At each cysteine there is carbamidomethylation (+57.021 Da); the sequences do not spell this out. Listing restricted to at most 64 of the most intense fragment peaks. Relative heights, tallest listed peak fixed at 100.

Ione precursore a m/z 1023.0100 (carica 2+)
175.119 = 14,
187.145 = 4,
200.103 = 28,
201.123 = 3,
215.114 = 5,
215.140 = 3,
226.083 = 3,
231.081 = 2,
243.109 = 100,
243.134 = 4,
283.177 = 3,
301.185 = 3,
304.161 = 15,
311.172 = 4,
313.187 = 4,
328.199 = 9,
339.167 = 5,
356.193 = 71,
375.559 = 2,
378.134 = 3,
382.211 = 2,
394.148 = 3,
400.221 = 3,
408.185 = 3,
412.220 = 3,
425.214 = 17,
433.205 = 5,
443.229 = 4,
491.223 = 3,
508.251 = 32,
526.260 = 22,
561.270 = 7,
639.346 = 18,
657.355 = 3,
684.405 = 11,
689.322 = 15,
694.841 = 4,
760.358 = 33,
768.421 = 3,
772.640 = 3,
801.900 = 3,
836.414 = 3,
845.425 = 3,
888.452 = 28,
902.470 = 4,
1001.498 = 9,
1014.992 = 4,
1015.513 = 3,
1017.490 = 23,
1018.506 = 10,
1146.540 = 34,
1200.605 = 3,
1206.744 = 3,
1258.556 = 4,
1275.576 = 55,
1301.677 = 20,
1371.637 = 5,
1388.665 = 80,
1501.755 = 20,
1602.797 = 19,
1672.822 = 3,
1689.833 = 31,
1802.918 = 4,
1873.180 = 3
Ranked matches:
- [+43.0058]-AQLSTILEEEKAQQEER - secure, 99%
Molecular formula: C84H141N25O34
Matched intensity: 83%
Backbone bonds with an ion: 15 of 16
Protein's organism: Homo sapiens
Precursor neutral mass: 2044.005 Da
What each peak is:
175.119 = 14 y1,
187.145 = 4 TI-CO internal,
200.103 = 28 AQ internal,
201.123 = 3 LS internal,
215.114 = 5 a2,
215.140 = 3 TI internal,
226.083 = 3 b2-NH3,
231.081 = 2 ?,
243.109 = 100 b2,
243.134 = 4 LE internal,
283.177 = 3 ?,
301.185 = 3 ?,
304.161 = 15 y2,
311.172 = 4 ?,
313.187 = 4 ?,
328.199 = 9 a3,
339.167 = 5 b3-NH3,
356.193 = 71 b3,
375.559 = 2 ?,
378.134 = 3 ?,
382.211 = 2 ?,
394.148 = 3 ?,
400.221 = 3 ?,
408.185 = 3 ?,
412.220 = 3 ?,
425.214 = 17 b4-H2O,
433.205 = 5 y3,
443.229 = 4 b4,
491.223 = 3 ?,
508.251 = 32 ?,
526.260 = 22 b5-H2O,
561.270 = 7 y4,
639.346 = 18 b6-H2O,
657.355 = 3 b6,
684.405 = 11 ?,
689.322 = 15 y5,
694.841 = 4 y11 2+,
760.358 = 33 y6,
768.421 = 3 ?,
772.640 = 3 ?,
801.900 = 3 y13 2+,
836.414 = 3 y14-H2O 2+,
845.425 = 3 y14 2+,
888.452 = 28 y7,
902.470 = 4 ?,
1001.498 = 9 ?,
1014.992 = 4 ?,
1015.513 = 3 ?,
1017.490 = 23 y8,
1018.506 = 10 ?,
1146.540 = 34 y9,
1200.605 = 3 ?,
1206.744 = 3 ?,
1258.556 = 4 y10-NH3,
1275.576 = 55 y10,
1301.677 = 20 ?,
1371.637 = 5 y11-NH3,
1388.665 = 80 y11,
1501.755 = 20 y12,
1602.797 = 19 y13,
1672.822 = 3 y14-NH3,
1689.833 = 31 y14,
1802.918 = 4 y15,
1873.180 = 3 ?

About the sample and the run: This sample is of Homo sapiens origin. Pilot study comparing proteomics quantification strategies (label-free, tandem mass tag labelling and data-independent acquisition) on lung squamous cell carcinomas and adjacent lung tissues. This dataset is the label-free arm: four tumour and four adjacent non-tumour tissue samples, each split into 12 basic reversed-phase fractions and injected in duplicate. Sample details: material: lung tissue; clinical group: lung squamous cell carcinoma tumor; method: label-free LC-MS/MS, Q Exactive, basic reversed-phase fractionation; fraction: bRPLC fraction 02. Digestion was done with trypsin. Fragmented using HCD.